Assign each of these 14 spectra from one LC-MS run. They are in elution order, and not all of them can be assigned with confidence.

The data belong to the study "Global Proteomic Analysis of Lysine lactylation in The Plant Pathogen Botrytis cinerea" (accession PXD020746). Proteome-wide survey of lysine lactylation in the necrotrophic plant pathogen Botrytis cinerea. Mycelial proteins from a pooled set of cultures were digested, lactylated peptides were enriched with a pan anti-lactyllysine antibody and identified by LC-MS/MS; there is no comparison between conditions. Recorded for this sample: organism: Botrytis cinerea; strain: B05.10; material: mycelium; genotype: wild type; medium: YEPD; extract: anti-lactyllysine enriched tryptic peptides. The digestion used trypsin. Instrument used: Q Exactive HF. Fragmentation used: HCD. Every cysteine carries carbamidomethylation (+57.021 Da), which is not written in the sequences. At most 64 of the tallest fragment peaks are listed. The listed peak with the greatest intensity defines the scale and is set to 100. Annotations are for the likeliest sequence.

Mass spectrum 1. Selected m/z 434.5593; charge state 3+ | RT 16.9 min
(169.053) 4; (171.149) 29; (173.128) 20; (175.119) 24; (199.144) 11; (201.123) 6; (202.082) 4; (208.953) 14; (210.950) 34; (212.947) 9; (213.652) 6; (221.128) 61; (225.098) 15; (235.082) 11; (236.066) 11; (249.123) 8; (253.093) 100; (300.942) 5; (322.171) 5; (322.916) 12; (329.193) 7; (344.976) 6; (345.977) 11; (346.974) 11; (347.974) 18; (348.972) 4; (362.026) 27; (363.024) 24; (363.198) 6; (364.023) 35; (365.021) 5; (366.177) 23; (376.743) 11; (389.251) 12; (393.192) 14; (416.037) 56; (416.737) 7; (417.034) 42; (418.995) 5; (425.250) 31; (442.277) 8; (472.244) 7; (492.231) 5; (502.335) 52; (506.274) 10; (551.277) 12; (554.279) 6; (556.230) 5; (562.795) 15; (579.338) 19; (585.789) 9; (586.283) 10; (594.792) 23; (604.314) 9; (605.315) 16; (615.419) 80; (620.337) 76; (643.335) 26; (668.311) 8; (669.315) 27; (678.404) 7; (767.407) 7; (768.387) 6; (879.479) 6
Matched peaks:
y1 +R 175.119
y3 +AM[Oxidation] 393.192
y4 +L 506.274
y5 +H 643.335
y5^2 322.171
y8^2 +SNV 472.244
y10^2 +GT 551.277
y11^2 +S 594.792
b2 +IS 201.123
y3-CH4SO 329.193
y4-CH4SO 442.277
y5-CH4SO 579.338
y6-CH4SO 678.404
y8-CH4SO 879.479
y11-CH4SO^2 562.795
y11-H2O^2 585.789
y11-NH3^2 586.283
a2 173.128
Candidates, best first:
  ISGTSNVHLAM[Oxidation]R (prob. 0.70)
  LSGTSNVHLAM[Oxidation]R (prob. 0.15)

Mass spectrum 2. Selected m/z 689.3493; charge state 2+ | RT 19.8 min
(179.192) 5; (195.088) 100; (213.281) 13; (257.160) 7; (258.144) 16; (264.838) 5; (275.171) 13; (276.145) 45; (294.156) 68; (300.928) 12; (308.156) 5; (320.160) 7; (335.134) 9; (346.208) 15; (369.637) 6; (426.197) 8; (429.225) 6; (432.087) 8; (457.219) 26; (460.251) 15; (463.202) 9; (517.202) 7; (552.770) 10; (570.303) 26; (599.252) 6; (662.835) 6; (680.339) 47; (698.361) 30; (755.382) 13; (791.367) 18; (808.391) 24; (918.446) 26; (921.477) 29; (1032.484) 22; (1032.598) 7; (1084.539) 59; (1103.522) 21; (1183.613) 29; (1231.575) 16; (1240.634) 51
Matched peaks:
y2 +QK 275.171
y3 +A 346.208
y4 +N 460.251
y6 +GY 680.339
y7 +Q 808.391
y8 +L 921.477
y9 +Y 1084.539
y10 +V 1183.613
y11 +G 1240.634
b2 +HG 195.088
b3 +V 294.156
b4 +Y 457.219
b5 +L 570.303
b6 +Q 698.361
b7 +G 755.382
b8 +Y 918.446
b9 +N 1032.484
b10 +A 1103.522
b11 +Q 1231.575
y2-H2O 257.160
y2-NH3 258.144
y7-NH3 791.367
b3-H2O 276.145
a4 429.225
internal GVY 320.160
internal GYN 335.134
Candidates, best first:
  HGVYLQGYNAQK (prob. 0.99)

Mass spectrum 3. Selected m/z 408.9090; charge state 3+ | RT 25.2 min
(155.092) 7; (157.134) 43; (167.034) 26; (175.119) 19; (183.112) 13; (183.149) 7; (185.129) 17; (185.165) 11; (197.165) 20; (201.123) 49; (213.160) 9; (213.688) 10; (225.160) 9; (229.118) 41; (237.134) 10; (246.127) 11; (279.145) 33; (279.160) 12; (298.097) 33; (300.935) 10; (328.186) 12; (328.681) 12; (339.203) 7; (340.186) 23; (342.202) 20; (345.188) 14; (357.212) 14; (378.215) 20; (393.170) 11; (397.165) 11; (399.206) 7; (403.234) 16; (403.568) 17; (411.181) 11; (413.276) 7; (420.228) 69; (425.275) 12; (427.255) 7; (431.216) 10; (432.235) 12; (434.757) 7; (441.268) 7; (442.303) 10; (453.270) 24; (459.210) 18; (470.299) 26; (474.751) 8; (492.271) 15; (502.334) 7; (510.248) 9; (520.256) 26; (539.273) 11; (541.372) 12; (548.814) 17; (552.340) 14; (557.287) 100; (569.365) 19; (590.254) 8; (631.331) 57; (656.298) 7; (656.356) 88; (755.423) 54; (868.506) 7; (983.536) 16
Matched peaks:
y3 +CLK 420.228
y4 +H 557.287
y4^2 279.145
y5 +V 656.356
y5^2 328.681
y6 +V 755.423
y6^2 378.215
y7 +I 868.506
y7^2 434.757
y8 +D 983.536
y8^2 492.271
y9^2 +L 548.814
b3 +KLD 357.212
b4 +I 470.299
b5 +V 569.365
y4-H2O 539.273
b2-NH3 225.160
b3-H2O 339.203
b3-NH3 340.186
b4-NH3 453.270
b5-NH3 552.340
b8-NH3^2 474.751
a4 442.303
a5 541.372
prec-NH3^3 403.234
internal IV-CO 185.165
internal LD-CO 201.123
internal IV 213.160
internal LD 229.118
internal VH 237.134
internal HC 298.097
internal DIV 328.186
internal LDI 342.202
internal VHC 397.165
internal HCL 411.181
internal DIVV 427.255
internal LDIV 441.268
internal VHCL 510.248
prec-NH3^3 isotope 403.568
Candidates, best first:
  KLDIVVHCLK (prob. 0.99)

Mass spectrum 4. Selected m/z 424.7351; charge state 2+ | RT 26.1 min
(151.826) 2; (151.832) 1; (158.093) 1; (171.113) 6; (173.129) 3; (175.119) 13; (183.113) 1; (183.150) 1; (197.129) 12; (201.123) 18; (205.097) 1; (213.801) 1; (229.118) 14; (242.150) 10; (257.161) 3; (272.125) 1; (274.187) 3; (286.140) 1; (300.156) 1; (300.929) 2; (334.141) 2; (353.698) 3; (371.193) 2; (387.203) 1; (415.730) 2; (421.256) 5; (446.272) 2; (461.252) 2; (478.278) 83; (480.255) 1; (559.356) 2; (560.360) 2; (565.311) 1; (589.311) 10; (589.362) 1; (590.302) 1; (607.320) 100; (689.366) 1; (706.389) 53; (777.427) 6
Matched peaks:
y1 +R 175.119
y2 +V 274.187
y3 +F 421.256
y4 +G 478.278
y5 +E 607.320
y6 +V 706.389
y6^2 353.698
y7 +A 777.427
b3 +AAV 242.150
b4 +E 371.193
y1-NH3 158.093
y2-NH3 257.161
y4-NH3 461.252
y5-H2O 589.311
y6-NH3 689.366
prec-H2O^2 415.730
internal AV 171.113
internal VE-CO 201.123
internal GF 205.097
internal VE 229.118
internal VEG 286.140
internal AVE 300.156
internal EGF 334.141
Candidates, best first:
  AAVEGFVR (prob. 0.99)

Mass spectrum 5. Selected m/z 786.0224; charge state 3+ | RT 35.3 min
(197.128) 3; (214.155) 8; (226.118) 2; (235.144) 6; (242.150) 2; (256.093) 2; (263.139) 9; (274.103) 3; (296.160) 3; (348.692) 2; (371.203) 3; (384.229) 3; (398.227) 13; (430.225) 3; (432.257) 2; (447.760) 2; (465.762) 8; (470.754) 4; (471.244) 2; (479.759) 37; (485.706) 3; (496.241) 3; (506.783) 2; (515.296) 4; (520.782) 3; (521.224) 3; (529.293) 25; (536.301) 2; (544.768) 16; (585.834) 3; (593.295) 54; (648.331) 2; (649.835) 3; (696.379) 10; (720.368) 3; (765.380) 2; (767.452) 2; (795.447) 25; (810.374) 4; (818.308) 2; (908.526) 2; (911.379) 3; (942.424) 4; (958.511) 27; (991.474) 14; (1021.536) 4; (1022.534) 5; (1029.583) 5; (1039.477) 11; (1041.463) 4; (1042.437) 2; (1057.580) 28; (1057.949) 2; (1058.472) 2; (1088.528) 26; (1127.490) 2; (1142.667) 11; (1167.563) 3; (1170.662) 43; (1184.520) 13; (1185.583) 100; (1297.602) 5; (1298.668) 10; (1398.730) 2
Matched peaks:
y3 +HSK 371.203
y6 +FYE 810.374
y9 +STE 1127.490
y10 +G 1184.520
y11 +L 1297.602
y19^2 1057.949
b2 +QI 242.150
b3-NH3 296.160
a2 214.155
Candidates, best first:
  QIASDACQNALGSTEFYEHSK (prob. 0.90)

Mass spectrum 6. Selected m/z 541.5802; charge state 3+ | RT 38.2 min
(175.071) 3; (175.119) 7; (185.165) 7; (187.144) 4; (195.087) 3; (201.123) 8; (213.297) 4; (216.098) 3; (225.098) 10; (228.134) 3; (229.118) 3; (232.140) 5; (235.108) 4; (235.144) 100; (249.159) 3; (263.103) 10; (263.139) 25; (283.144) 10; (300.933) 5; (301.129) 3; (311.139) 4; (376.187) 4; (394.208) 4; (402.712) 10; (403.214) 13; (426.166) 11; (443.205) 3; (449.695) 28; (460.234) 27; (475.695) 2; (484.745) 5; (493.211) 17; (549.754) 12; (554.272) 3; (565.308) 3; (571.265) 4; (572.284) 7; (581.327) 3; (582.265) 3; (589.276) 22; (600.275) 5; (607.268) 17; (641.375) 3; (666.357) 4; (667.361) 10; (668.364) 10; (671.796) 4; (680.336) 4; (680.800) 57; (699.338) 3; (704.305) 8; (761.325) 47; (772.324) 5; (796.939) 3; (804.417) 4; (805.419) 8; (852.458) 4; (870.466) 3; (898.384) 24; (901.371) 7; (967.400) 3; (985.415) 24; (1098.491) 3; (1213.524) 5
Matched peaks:
y1 +R 175.119
y2 +G 232.140
y4 +PM 460.234
y5 +E 589.276
y6 +D 704.305
y7 +G 761.325
y8 +H 898.384
y8^2 449.695
y9 +S 985.415
y9^2 493.211
y10 +I 1098.491
y10^2 549.754
y11 +D 1213.524
y11^2 607.268
y12^2 +F 680.800
b2 +VY 263.139
y4-NH3 443.205
y5-H2O 571.265
y9-H2O 967.400
y12-H2O^2 671.796
a2 235.144
internal HG 195.087
internal IS 201.123
internal SH 225.098
internal DI 229.118
internal FD-CO 235.108
internal FD 263.103
internal YF-CO 283.144
internal YF 311.139
internal FDI 376.187
internal YFD 426.166
Candidates, best first:
  VYFDISHGDEPMGR (prob. 0.99)

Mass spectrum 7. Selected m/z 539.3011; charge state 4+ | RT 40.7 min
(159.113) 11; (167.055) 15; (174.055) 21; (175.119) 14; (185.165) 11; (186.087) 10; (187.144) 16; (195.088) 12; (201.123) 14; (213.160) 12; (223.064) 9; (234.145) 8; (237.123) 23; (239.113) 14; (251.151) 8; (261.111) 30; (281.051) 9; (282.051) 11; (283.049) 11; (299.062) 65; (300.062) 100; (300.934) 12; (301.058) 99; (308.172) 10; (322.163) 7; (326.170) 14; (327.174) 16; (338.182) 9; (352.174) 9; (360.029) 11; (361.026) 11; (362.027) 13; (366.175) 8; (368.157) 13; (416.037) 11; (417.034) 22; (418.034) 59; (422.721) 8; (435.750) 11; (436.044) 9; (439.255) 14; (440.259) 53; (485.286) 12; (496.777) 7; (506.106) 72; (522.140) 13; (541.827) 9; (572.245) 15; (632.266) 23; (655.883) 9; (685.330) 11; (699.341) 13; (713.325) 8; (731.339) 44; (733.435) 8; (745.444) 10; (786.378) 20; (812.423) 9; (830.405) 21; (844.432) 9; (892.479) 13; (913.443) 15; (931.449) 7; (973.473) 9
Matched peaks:
y2 +SK 234.145
y6^2 366.175
y7 +L 844.432
y7^2 422.721
y8 +E 973.473
y17^4 496.777
b3 +IGH 308.172
b7 733.435
b8^2 +H 435.750
b9^2 +V 485.286
b10^2 +I 541.827
b12^2 +VE 655.883
Candidates, best first:
  IGHLIAQHVIVELSCHLSK (prob. 0.90)

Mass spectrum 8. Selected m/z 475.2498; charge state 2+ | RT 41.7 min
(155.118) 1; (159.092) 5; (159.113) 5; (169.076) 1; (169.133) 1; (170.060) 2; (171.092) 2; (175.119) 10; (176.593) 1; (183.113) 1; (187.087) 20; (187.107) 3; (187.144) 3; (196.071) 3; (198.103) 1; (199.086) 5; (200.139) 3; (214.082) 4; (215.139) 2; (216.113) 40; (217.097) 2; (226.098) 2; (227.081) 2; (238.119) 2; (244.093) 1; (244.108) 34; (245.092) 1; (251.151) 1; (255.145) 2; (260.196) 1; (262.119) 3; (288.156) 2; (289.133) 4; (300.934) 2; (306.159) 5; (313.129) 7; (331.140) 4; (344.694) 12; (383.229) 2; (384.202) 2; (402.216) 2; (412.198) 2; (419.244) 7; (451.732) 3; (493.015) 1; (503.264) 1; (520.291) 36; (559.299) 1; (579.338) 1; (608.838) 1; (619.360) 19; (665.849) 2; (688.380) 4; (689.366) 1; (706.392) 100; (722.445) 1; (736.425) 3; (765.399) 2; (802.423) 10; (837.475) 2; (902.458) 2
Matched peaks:
y1 +R 175.119
y2 +M 306.159
y3 +I 419.244
y4 +T 520.291
y5 +V 619.360
y6 +S 706.392
b2 +GW 244.108
b3 +S 331.140
y2-NH3 289.133
y3-NH3 402.216
y4-NH3 503.264
y6-H2O 688.380
y6-NH3 689.366
y6-H2O^2 344.694
b2-H2O 226.098
b3-H2O 313.129
b4-H2O 412.198
a2 216.113
internal SV-CO 159.113
internal SV 187.107
internal TI-CO 187.144
internal TI 215.139
internal SVT 288.156
Imm-W 159.092
Candidates, best first:
  GWSVTIMR (prob. 0.99)

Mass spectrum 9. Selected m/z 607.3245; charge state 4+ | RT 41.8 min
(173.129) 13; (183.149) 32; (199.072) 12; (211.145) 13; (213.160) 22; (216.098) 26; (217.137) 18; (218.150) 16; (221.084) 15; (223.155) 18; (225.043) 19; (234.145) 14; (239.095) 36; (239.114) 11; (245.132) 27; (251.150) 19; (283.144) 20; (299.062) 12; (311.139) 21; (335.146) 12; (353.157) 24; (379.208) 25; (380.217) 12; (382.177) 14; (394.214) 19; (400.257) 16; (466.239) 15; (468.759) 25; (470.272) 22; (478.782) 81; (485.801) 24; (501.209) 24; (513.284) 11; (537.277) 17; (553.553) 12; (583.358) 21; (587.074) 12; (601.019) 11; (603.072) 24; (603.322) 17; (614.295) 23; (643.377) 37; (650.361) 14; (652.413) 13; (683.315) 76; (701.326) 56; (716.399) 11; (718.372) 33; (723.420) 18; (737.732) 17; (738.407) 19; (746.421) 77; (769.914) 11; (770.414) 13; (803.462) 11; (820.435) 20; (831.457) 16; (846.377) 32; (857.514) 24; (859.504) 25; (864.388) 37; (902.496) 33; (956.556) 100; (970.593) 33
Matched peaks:
y2 +AK 218.150
y6 652.413
y8^2 +HM[Oxidation] 468.759
y14^2 769.914
y15^2 +T 820.435
y20^3 737.732
y20^4 553.553
b2 +SQ 216.098
b3 +H 353.157
b4 +I 466.239
b5 +A 537.277
b6 +I 650.361
b7^2 +H 394.214
b2-NH3 199.072
b3-H2O 335.146
prec-NH3^4 603.072
prec-NH3^4 isotope 603.322
y14^2 isotope 770.414
Candidates, best first:
  SQHIAIHTGIGFLDHM[Oxidation]LHALAK (prob. 0.90)
Another precursor seems to contribute: HSEFISYPIYLHVSK (3+), giving y2 234.145, y4 470.272, b4 501.209, y5 583.358, b5 614.295, b6 701.326, y6 746.421, y7 859.504, b7 864.388, y8 956.556

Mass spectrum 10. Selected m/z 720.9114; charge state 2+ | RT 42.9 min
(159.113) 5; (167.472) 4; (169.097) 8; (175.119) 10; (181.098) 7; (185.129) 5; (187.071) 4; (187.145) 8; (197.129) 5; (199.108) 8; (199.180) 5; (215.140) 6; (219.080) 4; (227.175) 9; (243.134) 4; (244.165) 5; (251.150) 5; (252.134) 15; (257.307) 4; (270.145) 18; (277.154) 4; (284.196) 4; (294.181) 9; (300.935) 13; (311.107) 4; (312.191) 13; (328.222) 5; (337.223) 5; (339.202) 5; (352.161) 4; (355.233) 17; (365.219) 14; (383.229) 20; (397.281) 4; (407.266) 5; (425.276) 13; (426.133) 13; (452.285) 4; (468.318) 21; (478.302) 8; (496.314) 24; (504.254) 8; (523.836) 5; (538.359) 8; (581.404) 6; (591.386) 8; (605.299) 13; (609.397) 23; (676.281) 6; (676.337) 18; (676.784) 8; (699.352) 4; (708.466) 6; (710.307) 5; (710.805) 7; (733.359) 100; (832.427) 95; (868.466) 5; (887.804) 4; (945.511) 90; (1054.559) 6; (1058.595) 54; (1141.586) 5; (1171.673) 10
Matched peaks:
y1 +R 175.119
y5 504.254
y6 +T 605.299
y7 +A 676.337
y8 +G 733.359
y9 +V 832.427
y10 +I 945.511
y11 +L 1058.595
y12 +I 1171.673
b2 +AP 169.097
b3 +T 270.145
b4 +I 383.229
b5 +L 496.314
b6 +I 609.397
b7 +V 708.466
b3-H2O 252.134
b4-H2O 365.219
b5-H2O 478.302
b6-H2O 591.386
a4 355.233
a5 468.318
a6 581.404
internal PT-H2O 181.098
internal TI-CO 187.145
internal TI-H2O 197.129
internal PT 199.108
internal IL-CO 199.180
internal TI 215.140
internal IL 227.175
internal PTI-H2O 294.181
internal PTI 312.191
internal TIL 328.222
internal PTIL 425.276
internal PTILI 538.359
Candidates, best first:
  APTILIVGATGNTGR (prob. 0.99)

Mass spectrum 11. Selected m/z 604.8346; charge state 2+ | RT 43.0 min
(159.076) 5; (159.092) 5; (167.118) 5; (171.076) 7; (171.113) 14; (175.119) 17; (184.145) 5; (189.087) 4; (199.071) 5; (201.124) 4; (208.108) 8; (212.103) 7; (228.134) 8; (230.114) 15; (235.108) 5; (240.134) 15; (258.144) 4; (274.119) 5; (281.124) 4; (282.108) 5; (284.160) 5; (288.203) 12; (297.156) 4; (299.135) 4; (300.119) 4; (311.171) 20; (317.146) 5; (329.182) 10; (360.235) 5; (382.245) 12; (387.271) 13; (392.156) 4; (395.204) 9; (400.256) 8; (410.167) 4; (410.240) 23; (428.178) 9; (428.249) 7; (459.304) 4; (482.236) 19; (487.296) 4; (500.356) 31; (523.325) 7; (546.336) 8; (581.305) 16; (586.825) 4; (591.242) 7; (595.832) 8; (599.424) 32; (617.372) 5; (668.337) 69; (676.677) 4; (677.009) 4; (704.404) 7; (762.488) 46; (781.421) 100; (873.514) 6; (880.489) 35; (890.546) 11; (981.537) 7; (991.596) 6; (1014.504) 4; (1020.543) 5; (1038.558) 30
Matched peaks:
y1 +R 175.119
y3 +GY 395.204
y4 +S 482.236
y5 +V 581.305
y6 +S 668.337
y7 +L 781.421
y8 +V 880.489
y9 +T 981.537
y10 +G 1038.558
b2 +GL 171.113
b3 +G 228.134
b4 +T 329.182
b5 +V 428.249
y10-H2O 1020.543
b4-H2O 311.171
b5-H2O 410.240
b6-H2O 523.325
a5 400.256
prec-H2O^2 595.832
internal GT 159.076
internal TV 201.124
internal GTV-H2O 240.134
internal GTV 258.144
Candidates, best first:
  GLGTVLSVSGYR (prob. 0.99)

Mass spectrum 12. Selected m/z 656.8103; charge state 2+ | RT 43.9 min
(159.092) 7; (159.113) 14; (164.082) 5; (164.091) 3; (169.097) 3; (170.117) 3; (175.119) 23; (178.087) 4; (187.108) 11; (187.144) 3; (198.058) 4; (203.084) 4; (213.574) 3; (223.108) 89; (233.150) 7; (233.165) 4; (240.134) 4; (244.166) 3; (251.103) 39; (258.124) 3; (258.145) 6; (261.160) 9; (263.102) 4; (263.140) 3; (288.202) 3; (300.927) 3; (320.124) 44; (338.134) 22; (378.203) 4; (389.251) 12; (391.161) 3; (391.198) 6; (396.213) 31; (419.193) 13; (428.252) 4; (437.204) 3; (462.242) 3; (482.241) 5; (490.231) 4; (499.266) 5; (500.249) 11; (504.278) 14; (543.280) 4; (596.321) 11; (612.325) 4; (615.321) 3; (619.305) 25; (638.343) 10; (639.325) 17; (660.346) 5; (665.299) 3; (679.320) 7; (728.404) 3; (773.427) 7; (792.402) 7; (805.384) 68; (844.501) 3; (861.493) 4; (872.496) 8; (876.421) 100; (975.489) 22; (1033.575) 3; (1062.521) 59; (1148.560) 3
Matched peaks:
y1 +R 175.119
y2 +L 288.202
y3 +T 389.251
y4 +D 504.278
y5 +D 619.305
y6 +W 805.384
y7 +A 876.421
y8 +V 975.489
y9 +S 1062.521
b2 +SY 251.103
b3 +S 338.134
b4 +V 437.204
b3-H2O 320.124
b4-H2O 419.193
b5-H2O 490.231
a2 223.108
internal SV-CO 159.113
internal SV-H2O 169.097
internal SV 187.108
internal SVA-H2O 240.134
internal AW 258.124
internal SVA 258.145
Imm-W 159.092
Candidates, best first:
  SYSVAWDDTLR (prob. 0.99)

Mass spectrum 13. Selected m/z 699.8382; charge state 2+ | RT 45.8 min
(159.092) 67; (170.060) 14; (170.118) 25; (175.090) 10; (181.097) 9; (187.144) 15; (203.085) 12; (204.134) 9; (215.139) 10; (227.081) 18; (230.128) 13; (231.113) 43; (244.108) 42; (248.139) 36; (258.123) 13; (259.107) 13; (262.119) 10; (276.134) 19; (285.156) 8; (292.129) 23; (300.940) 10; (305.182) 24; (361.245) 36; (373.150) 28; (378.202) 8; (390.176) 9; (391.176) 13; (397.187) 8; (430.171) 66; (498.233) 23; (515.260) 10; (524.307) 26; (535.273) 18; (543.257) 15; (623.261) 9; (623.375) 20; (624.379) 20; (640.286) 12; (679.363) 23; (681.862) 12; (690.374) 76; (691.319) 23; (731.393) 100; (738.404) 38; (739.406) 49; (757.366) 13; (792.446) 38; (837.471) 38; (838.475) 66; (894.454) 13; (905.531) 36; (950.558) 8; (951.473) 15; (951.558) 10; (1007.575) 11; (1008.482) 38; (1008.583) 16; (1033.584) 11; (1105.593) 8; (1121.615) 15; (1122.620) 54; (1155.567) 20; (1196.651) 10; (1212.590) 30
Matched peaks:
y2 +GK 204.134
y3 +T 305.182
y5 +TE 535.273
y7 +PV 731.393
y8 +Y 894.454
y9 +G 951.473
y11 +FG 1155.567
y12 +G 1212.590
b2 +WG 244.108
b3 +F 391.176
prec-NH3^2 691.319
internal GFG 262.119
Imm-W 159.092
Candidates, best first:
  WGFGGYPVTETGK (prob. 0.99)
Another precursor seems to contribute: AMYQLISSSIGTK (2+), giving b2 203.085, y7 679.363, y8 792.446, y9 905.531, y10 1033.584, y11 1196.651

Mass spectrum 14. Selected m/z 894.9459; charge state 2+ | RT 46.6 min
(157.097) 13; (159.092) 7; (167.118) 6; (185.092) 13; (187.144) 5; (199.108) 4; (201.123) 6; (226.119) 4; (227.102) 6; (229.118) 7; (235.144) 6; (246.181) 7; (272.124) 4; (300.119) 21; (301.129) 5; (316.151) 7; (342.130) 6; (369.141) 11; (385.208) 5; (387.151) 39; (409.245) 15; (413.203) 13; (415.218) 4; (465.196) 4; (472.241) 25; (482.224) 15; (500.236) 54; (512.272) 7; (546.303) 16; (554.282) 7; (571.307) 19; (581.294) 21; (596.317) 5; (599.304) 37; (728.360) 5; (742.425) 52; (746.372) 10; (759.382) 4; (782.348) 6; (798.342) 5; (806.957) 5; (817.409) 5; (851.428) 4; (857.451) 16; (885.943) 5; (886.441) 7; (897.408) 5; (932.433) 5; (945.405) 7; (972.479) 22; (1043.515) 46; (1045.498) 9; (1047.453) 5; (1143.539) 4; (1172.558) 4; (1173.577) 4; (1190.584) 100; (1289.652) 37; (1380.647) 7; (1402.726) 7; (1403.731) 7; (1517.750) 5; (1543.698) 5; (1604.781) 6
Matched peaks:
y2 +VK 246.181
y3 +Y 409.245
y4 +H 546.303
y6 +PV 742.425
y7 +D 857.451
y8 +D 972.479
y9 +A 1043.515
y10 +F 1190.584
y11 +V 1289.652
y12 +L 1402.726
y13 +D 1517.750
y13^2 759.382
y14 +S 1604.781
y15^2 +P 851.428
b2 +SP 185.092
b3 +S 272.124
b4 +D 387.151
b5 +L 500.236
b6 +V 599.304
b7 +F 746.372
b8 +A 817.409
b9 +D 932.433
b10 +D 1047.453
b13 +PVH 1380.647
b14 +Y 1543.698
b4-H2O 369.141
b5-H2O 482.224
b6-H2O 581.294
b7-H2O 728.360
a2 157.097
a5 472.241
a6 571.307
prec-H2O^2 885.943
internal DL-CO 201.123
internal DL 229.118
internal PSD 300.119
internal HY 301.129
internal SDL 316.151
internal PSDL 413.203
internal SDLV 415.218
internal PSDLV 512.272
internal PVHYV 596.317
prec-H2O^2 isotope 886.441
y12 isotope 1403.731
Candidates, best first:
  SPSDLVFADDPVHYVK (prob. 0.99)